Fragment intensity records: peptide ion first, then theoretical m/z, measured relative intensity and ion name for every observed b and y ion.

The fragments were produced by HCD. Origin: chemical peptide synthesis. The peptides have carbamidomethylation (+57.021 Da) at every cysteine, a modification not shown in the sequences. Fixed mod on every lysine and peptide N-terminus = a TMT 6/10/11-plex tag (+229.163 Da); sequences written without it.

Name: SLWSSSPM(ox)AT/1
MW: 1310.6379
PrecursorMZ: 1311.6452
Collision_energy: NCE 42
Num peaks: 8
120.066 10 y1
317.202 999 b1
430.286 789 b2
435.191 30 y4
616.366 440 b3
703.398 380 b4
790.430 160 b5
877.462 70 b6

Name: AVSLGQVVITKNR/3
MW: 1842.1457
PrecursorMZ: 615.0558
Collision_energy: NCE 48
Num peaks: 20
175.119 509 y1
289.162 110 y2
301.207 829 b1
374.237 40 y4(2+)
400.276 589 b2
480.314 40 y6(2+)
487.308 999 b3
600.392 430 b4
622.388 40 y9(2+)
646.420 60 y3
657.413 529 b5
722.446 30 y11(2+)
747.467 140 y4
785.472 509 b6
860.552 120 y5
884.540 140 b7
959.620 130 y6
983.609 50 b8
1058.688 50 y7
1243.768 60 y9

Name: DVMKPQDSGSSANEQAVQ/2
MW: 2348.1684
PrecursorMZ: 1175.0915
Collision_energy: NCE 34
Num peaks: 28
147.076 230 y1
246.145 120 y2
317.182 20 y3
345.197 320 b1
444.266 180 b2
445.241 30 y4
575.306 160 b3
708.881 70 b9(2+)
752.398 120 b10(2+)
795.914 240 b11(2+)
831.432 200 b12(2+)
887.942 10 y15(2+)
888.454 519 b13(2+)
932.564 639 b4
952.975 789 b14(2+)
953.462 450 y16(2+)
1002.997 280 y17(2+)
1017.004 999 b15(2+)
1052.523 719 b16(2+)
1102.057 200 b17(2+)
1157.675 70 b6
1272.702 200 b7
1359.734 30 b8
1416.756 20 b9
1417.619 40 y14
1503.788 20 b10
1661.857 20 b12
1775.900 20 b13

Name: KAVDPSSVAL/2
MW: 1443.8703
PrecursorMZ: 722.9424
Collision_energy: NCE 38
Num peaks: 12
132.102 67 y1
203.139 133 y2
485.310 100 b5(2+)
528.826 400 b6(2+)
572.342 999 b7(2+)
587.428 67 b1
621.877 266 b8(2+)
657.395 166 b9(2+)
658.465 67 b2
757.534 33 b3
872.561 233 b4
1143.677 33 b7

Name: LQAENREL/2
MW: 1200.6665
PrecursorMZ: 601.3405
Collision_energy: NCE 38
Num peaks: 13
132.102 160 y1
343.254 569 b1
417.246 100 y3
471.272 300 b6(2+)
471.313 410 b2
531.289 849 y4
535.793 390 b7(2+)
542.350 629 b3
660.331 60 y5
671.393 999 b4
731.368 290 y6
785.435 310 b5
859.427 490 y7

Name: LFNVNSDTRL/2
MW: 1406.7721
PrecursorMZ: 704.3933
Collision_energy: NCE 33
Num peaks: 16
132.102 40 y1
288.203 30 y2
343.254 270 b1
389.251 999 y3
490.323 70 b2
504.278 80 y4
604.366 70 b3
638.846 150 b9(2+)
703.434 80 b4
804.421 20 y7
817.477 50 b5
904.509 20 b6
918.464 50 y8
1019.536 549 b7
1065.532 130 y9
1120.584 30 b8

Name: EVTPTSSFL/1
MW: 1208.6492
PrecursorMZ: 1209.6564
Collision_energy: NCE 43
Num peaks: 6
279.170 30 y2
359.213 999 b1
458.281 410 b2
559.329 190 b3
757.429 30 b5
844.461 20 b6